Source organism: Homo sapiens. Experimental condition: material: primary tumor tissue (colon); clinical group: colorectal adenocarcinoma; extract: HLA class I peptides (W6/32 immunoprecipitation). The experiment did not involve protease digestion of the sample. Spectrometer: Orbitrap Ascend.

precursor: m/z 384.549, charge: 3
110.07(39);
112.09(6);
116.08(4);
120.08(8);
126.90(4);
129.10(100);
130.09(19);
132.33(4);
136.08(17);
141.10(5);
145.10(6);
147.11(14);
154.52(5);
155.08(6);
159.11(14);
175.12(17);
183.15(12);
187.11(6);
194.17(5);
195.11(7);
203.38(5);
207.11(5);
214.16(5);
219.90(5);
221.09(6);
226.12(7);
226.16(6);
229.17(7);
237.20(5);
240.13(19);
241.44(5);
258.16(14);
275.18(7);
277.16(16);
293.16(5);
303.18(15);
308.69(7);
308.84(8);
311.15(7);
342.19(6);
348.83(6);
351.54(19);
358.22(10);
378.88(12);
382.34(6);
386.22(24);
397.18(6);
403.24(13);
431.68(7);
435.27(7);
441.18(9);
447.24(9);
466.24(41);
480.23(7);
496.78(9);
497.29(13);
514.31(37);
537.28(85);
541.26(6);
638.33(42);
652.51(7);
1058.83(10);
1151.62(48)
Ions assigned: {"175.12": "y1 +R", "303.18": "y2 +Q", "466.24": "y3 +Y", "537.28": "y4 +A", "638.33": "y5 +T", "258.16": "b2 +RT", "386.22": "b3 +Q", "514.31": "b4 +K", "497.29": "b4-NH3", "358.22": "a3", "112.09": "imm(R-NH3)", "136.08": "imm(Y)"}
Peptide call: RTQKTAYQR
Estimated confidence: firm
Monoisotopic mass: 1150.6207 Da; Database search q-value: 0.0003; From protein: Eukaryotic translation initiation factor 3 subunit D (EIF3D, O15371); Protein positions: 87-95; Organism: Homo sapiens; Measured neutral mass: 1150.625 Da; Stretches of unproven order: R1-T2